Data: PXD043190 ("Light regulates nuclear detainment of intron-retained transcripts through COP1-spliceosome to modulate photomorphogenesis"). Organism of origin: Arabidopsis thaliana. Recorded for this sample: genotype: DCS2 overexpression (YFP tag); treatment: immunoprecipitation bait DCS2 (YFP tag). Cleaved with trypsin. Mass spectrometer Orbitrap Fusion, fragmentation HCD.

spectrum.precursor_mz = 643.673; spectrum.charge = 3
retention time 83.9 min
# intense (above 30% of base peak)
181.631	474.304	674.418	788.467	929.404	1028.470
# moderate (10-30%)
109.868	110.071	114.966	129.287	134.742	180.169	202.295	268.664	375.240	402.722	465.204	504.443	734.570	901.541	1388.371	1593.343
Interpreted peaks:
110.071: H immonium
375.240: y3
465.204: b8^2
474.304: y4
674.418: y6
788.467: y7
901.541: y8
929.404: b8
1028.470: b9
Top hit: SVYHPTDEVINSIVISR, 90%
Mods: none
Backbone bonds with an ion: 6 of 16
Neutral mass: 1927.997 Da
Stretches of unproven order: S1-E8, S12-I13, I15-R17